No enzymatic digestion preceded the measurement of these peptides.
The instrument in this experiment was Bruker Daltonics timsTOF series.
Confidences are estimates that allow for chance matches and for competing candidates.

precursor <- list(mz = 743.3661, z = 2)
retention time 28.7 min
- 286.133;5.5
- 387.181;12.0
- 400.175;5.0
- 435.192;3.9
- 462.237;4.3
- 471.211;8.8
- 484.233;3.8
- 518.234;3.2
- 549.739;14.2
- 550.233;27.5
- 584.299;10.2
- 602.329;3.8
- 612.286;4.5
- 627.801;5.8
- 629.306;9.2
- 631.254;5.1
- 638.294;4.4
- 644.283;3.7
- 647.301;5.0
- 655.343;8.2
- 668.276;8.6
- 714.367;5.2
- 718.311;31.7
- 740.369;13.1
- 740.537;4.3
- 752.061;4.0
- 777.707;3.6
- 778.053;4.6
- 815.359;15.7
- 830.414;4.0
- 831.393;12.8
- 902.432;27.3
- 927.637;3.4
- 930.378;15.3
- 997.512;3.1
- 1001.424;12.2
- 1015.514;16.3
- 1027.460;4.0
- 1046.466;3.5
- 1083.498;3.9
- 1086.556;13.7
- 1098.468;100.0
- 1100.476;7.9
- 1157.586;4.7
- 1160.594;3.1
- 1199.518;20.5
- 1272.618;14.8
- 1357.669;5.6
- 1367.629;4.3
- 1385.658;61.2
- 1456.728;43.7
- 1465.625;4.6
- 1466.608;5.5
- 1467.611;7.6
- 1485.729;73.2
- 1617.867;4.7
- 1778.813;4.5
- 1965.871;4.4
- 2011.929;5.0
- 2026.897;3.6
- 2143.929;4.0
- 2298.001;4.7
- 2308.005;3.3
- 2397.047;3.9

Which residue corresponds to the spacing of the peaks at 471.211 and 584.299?
The match is leucine or isoleucine (L/I): gap 113.088, residue mass 113.084.

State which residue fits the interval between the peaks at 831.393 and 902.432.
A gap of 71.039 fits alanine (A), residue mass 71.037.

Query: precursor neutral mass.
Mass (neutral) 1484.718 Da, computed as (m/z − 1.00728) × 2.

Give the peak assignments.
550.233 → y5
718.311 → y7 +PA
831.393 → y8 +L
902.432 → y9 +A
1015.514 → y10 +L
1086.556 → y11 +A
1157.586 → y12 +A
1272.618 → y13 +D
400.175 → b4
471.211 → b5 +A
584.299 → b6 +L
655.343 → b7 +A
1160.594 → b12
997.512 → y10-H2O
627.801 → y13-H2O 2+
1485.729 → p
286.133 → VDA internal

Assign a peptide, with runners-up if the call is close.
  NVDAALALPAHSYSG - 0.99

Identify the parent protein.
Vitronectin (VTN, P04004), residues 253 to 267.

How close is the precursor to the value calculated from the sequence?
Calculation gives m/z 743.3703, hence an error of -5.6 ppm.

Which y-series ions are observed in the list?
y5, y7, y8, y9, y10, y11, y12 and y13.